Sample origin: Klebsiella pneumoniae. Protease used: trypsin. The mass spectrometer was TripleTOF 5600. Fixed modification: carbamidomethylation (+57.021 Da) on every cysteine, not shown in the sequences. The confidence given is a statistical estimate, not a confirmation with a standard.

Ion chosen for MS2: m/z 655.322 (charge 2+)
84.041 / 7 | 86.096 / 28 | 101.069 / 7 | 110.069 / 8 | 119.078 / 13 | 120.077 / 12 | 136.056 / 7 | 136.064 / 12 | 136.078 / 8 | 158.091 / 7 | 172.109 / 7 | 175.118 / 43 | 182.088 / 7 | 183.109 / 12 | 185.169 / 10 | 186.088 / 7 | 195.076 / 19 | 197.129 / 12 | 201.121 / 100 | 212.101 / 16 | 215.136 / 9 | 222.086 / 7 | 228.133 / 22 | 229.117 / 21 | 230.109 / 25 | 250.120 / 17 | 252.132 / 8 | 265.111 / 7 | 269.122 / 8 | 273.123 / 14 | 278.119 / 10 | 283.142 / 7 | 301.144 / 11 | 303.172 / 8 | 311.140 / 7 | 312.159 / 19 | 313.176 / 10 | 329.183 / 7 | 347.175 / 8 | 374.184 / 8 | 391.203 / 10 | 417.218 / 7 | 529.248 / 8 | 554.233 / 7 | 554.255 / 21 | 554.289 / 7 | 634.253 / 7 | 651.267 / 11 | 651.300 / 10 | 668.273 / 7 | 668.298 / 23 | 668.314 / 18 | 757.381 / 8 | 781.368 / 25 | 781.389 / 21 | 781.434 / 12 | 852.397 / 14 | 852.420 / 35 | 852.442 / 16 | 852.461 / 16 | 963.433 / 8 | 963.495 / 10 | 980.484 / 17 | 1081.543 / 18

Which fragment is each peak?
{"y1": 175.118, "y4": 554.255, "y5": 668.298, "y6": 781.389, "y6^2": 391.203, "y7": 852.420, "y8": 980.484, "y9": 1081.543, "b2": 229.117, "y1-NH3": 158.091, "y2-NH3": 273.123, "y5-NH3": 651.267, "b3-H2O": 312.159, "a2": 201.121, "int(LT-H2O)": 197.129, "int(LT)": 215.136, "int(LN)": 228.133, "Imm-L/I": 86.096, "Imm-Y": 136.078}

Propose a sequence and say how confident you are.
1) DLTQALNYTDR | secure, 99%

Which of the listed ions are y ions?
y1, y4, y5, y6, y7, y8 and y9.

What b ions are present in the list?
b2.

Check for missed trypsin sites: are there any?
No missed sites.

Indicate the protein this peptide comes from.
Aldehyde dehydrogenase family protein (FXN67_15955, A0A485UF23), residues 439 to 449 (shared; other genes: 8).